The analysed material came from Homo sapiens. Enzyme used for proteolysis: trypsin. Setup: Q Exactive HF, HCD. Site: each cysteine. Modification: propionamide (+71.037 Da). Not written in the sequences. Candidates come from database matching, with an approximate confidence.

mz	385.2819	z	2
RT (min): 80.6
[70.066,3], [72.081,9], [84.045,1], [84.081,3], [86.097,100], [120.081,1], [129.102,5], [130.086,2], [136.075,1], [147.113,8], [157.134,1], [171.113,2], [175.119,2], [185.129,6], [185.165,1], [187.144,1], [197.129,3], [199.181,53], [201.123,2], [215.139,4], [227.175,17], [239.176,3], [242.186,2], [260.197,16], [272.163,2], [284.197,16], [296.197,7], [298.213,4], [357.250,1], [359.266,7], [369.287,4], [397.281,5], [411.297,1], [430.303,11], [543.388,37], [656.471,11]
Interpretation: LLLAVLK, 98%
Modified residues: none | Chemical formula: C38H72N8O8 | Stretches of unproven order: none
Peak annotations:
[70.066,3] none, [72.081,9] immonium V, [84.045,1] none, [84.081,3] immonium K-NH3, [86.097,100] immonium L/I, [120.081,1] none, [129.102,5] y1-H2O, [130.086,2] y1-NH3, [136.075,1] none, [147.113,8] y1, [157.134,1] int(LA-CO), [171.113,2] int(AV), [175.119,2] none, [185.129,6] int(LA), [185.165,1] none, [187.144,1] none, [197.129,3] none, [199.181,53] a2, [201.123,2] none, [215.139,4] none, [227.175,17] b2, [239.176,3] none, [242.186,2] y2-H2O, [260.197,16] y2, [272.163,2] none, [284.197,16] int(LAV), [296.197,7] none, [298.213,4] int(LLA), [357.250,1] none, [359.266,7] y3, [369.287,4] none, [397.281,5] int(LLAV), [411.297,1] b4, [430.303,11] y4, [543.388,37] y5, [656.471,11] y6